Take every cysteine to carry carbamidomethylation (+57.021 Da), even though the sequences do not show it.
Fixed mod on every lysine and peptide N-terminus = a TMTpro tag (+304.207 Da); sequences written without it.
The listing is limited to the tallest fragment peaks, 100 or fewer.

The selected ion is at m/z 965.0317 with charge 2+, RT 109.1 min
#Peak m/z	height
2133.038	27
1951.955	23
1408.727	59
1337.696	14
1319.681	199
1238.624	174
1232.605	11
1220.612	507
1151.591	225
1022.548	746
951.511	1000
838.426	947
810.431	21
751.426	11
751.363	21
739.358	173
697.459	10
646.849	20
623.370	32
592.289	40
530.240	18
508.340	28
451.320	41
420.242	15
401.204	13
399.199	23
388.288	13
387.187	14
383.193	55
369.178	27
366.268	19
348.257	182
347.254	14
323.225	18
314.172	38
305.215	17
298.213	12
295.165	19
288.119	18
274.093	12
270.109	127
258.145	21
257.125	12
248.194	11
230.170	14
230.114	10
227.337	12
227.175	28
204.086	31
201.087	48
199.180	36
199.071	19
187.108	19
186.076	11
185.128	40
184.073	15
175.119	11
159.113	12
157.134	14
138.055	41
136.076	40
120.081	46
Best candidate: DGDFVLAESVAILLY (confidence 0.99)
Mods: only the fixed ones | Formula: C84[13C]7H142N16[15N]2O27 | Calculated mass: 1928.0467 Da | Error: +1.1 ppm | Intensity explained: 86% | Bonds covered: 11 of 14 | Peptide ends: one end was not made by the enzyme
Ion assignments:
m/z 295.165: y2 +LY
m/z 420.242: b1 +D
m/z 592.289: b3 +GD
m/z 739.358: b4 +F
m/z 838.426: b5 +V
m/z 951.511: b6 +L
m/z 1022.548: b7 +A
m/z 1151.591: b8 +E
m/z 1238.624: b9 +S
m/z 1337.696: b10 +V
m/z 1408.727: b11 +A
m/z 1220.612: b9-H2O
m/z 1319.681: b10-H2O
m/z 810.431: a5
m/z 157.134: LA-CO internal
m/z 159.113: SV-CO internal
m/z 185.128: LA internal
m/z 187.108: SV internal
m/z 199.180: IL-CO internal
m/z 201.087: AE internal
m/z 227.175: IL internal
m/z 258.145: SVA internal
m/z 270.109: AES-H2O internal
m/z 288.119: AES internal
m/z 298.213: AIL internal
m/z 314.172: LAE internal
m/z 387.187: AESV internal
m/z 401.204: LAES internal
m/z 120.081: F immonium
m/z 136.076: Y immonium
m/z 305.215: tag ion

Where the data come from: Taxon: Rattus norvegicus. Sample conditions: material: hippocampus; time: aged (70 weeks old at start); tmt mix: ethanol gavage and water gavage rats; fraction: 1. The digest was prepared with trypsin. Data were collected on Q Exactive HF.